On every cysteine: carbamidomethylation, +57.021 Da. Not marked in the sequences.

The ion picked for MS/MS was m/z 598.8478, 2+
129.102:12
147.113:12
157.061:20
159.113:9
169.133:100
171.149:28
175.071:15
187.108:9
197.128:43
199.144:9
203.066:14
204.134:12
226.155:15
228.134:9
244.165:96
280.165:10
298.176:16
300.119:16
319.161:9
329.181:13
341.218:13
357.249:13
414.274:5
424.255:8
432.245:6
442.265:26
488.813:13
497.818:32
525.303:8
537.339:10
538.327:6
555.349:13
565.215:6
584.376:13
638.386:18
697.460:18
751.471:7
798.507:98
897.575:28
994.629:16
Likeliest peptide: SDPVTLNLLPK, secure
Calculated monoisotopic mass: 1195.6812 Da; Share of listed intensity explained: 81%; Bonds covered: 8 of 10
Assignments:
  147.113 y1
  244.165 y2
  357.249 y3
  584.376 y5
  697.460 y6
  798.507 y7
  897.575 y8
  994.629 y9
  497.818 y9^2+
  203.066 b2
  300.119 b3
  129.102 y1-H2O
  226.155 y2-H2O
  488.813 y9-H2O^2+
  175.071 a2
  169.133 int(PV-CO)
  197.128 int(PV)
  228.134 int(LN)
  280.165 int(PVT-H2O)
  298.176 int(PVT)
  329.181 int(TLN)
  341.218 int(LNL)
  442.265 int(TLNL)
  525.303 int(PVTLN)
  638.386 int(PVTLNL)

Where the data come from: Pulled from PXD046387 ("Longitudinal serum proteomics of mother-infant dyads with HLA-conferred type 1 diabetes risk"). The biological material was derived from Homo sapiens. Experimental condition: material: serum; clinical group: HLA-conferred type 1 diabetes risk; time: time of delivery. The digest was prepared with trypsin. Setup: Q Exactive HF, HCD.